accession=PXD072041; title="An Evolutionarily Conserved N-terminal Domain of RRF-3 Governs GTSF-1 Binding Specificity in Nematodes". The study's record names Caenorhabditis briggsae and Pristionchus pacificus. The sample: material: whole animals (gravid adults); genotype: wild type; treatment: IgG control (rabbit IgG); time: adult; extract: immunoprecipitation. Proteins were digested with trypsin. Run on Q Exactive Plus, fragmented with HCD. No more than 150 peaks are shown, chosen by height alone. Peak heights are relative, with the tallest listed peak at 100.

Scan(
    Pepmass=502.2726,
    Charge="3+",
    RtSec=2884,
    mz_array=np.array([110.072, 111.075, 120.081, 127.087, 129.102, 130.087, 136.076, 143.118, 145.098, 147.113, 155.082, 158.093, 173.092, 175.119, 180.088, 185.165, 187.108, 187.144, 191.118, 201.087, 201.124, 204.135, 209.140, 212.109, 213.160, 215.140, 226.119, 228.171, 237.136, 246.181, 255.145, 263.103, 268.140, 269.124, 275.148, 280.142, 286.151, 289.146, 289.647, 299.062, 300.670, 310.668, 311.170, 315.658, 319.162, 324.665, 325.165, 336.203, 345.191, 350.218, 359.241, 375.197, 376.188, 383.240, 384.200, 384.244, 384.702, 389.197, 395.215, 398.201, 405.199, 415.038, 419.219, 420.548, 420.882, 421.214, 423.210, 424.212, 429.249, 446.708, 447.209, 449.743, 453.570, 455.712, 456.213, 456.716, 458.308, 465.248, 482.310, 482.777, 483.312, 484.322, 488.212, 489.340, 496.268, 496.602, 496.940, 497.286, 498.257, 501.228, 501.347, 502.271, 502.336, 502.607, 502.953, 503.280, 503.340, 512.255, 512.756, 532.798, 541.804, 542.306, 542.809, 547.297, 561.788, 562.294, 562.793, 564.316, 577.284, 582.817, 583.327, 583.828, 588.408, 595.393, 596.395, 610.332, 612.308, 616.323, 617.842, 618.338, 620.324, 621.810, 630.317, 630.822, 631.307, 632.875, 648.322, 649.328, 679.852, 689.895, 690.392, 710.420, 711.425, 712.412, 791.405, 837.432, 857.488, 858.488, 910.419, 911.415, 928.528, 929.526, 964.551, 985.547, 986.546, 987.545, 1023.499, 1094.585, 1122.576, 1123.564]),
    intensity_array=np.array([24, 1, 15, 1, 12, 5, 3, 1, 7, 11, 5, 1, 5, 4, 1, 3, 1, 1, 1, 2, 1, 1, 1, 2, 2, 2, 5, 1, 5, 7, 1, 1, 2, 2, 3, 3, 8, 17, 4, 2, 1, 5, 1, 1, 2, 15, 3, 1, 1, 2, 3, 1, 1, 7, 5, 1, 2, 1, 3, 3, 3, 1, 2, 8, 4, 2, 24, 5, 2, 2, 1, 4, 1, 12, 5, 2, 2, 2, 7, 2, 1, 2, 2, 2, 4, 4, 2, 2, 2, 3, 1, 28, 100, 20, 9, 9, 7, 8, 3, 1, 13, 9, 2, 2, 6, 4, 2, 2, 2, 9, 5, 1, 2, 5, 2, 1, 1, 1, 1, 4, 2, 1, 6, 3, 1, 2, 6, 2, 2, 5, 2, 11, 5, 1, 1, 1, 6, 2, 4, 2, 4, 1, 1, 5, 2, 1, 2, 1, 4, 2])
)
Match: ERHPGAFDIVHVK
Posterior probability: 0.99
Formula: C68H105N21O18 | Theoretical neutral mass: 1503.7946 Da | Precursor error: +0.9 ppm | Matched intensity: 62% | Cleavages seen: 11 of 12 | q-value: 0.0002 | Protein: Small ribosomal subunit protein eS4 (WBGene00272273, A0A2A6B4I6) | Species: Pristionchus pacificus | Residues the ladder does not order: E1-R2
Peak identities: 502.271 -> prec+++ | 423.210 -> b3 | 110.072 -> imm H | 502.607 -> prec+++ 13C | 289.146 -> b5++ | 324.665 -> b6++ | 120.081 -> imm F | 541.804 -> y10++ | 129.102 -> y1-H2O | 455.712 -> b8++ | 147.113 -> y1 | 710.420 -> y6 | 542.306 -> y10++ 13C | 286.151 -> b2 | 512.255 -> b9++ | 246.181 -> y2 | 383.240 -> y3 | 482.310 -> y4 | 630.317 -> b11++ | 857.488 -> y7 | 561.788 -> b10++ | 648.322 -> b6 | 595.393 -> y5 | 155.082 -> internal PG | 226.119 -> internal PGA | 130.087 -> y1-NH3 | 985.547 -> y9 | 456.213 -> b8++ 13C | 711.425 -> y6 13C | 424.212 -> b3 13C | 237.136 -> internal VH | 562.294 -> b10++ 13C | 496.268 -> prec-H2O+++ | 496.602 -> prec-H2O+++ 13C | 289.647 -> b5++ 13C | 1122.576 -> b10 | 910.419 -> b8 | 928.528 -> y8 | 325.165 -> b6++ 13C | 630.822 -> b11++ 13C | 512.756 -> b9++ 13C | 405.199 -> b3-H2O | 185.165 -> internal IV-CO | 280.142 -> b5-H2O++ | 398.201 -> b7++ | 395.215 -> a3 | 212.109 -> b3++ | 542.809 -> y10++ 13C2 | 858.488 -> y7 13C | 446.708 -> b8-H2O++ | 496.940 -> prec-H2O+++ 13C2 | 488.212 -> internal PGAFD | 577.284 -> b5 | 649.328 -> b6 13C | 213.160 -> internal IV | 269.124 -> b2-NH3 | 429.249 -> y7++ | 620.324 -> a6 | 465.248 -> internal DIVH | 456.716 -> b8++ 13C2 | 596.395 -> y5 13C | 986.546 -> y9 13C | 268.140 -> b2-H2O | 562.793 -> b10++ 13C2 | 350.218 -> internal IVH | 679.852 -> b12++ | 1023.499 -> b9 | 911.415 -> b8 13C | 929.526 -> y8 13C | 315.658 -> b6-H2O++ | 610.332 -> y11++ | 263.103 -> internal FD | 447.209 -> b8-H2O++ 13C | 209.140 -> internal VH-CO | 111.075 -> imm H 13C | 621.810 -> b11-NH3++ | 384.244 -> y3 13C | 389.197 -> b7-H2O++ | 532.798 -> y10-H2O++ | 336.203 -> internal VHV | 483.312 -> y4 13C | 127.087 -> internal PG-CO | 987.545 -> y9 13C2 | 228.171 -> y2-H2O | 376.188 -> internal FDI